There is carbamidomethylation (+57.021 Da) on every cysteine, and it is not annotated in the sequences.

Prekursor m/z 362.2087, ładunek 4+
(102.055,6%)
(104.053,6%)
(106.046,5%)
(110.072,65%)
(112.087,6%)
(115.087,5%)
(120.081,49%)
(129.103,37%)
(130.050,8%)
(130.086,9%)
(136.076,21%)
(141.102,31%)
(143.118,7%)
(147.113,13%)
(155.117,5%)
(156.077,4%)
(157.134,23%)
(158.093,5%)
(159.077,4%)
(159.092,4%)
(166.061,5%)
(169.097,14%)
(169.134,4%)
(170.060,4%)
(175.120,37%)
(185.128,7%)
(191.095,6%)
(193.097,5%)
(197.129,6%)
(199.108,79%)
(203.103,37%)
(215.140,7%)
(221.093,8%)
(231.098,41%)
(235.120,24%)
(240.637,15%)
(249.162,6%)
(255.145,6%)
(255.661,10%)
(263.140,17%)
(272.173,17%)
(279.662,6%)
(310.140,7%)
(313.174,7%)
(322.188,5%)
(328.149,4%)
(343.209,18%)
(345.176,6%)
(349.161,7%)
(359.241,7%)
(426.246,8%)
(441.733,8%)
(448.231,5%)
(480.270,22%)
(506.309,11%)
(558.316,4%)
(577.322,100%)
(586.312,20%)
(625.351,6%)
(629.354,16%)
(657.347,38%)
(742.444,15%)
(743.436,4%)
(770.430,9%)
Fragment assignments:
y(1) +R: 175.120
y(2) +P: 272.173
y(3) +A: 343.209
y(4) +H: 480.270
y(4)++: 240.637
y(5) +P: 577.322
y(1)-NH3: 158.093
y(2)-NH3: 255.145
b(9)-H2O++: 426.246
a(2): 143.118
imm. H: 110.072
imm. R-NH3: 112.087
imm. F: 120.081
Assignment: VARPGGFALPHAPR [high, 90%]
PTMs: none | Calculated mass: 1444.8052 Da | Bond coverage: 5 of 13 | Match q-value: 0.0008 | Protein: Formate dehydrogenase H (fdhF, A0ABY3Z8J0) | Observed mass: 1444.806 Da | Order not fixed by the main ion series: V1-L9

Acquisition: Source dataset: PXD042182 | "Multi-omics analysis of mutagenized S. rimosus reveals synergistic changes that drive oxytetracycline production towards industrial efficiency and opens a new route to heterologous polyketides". The specimen is from Streptomyces rimosus subsp. rimosus. Recorded for this sample: material: cells. The protease here was trypsin. Recorded on Q Exactive HF. Charge deconvolution was applied to those fragments whose charge was readable.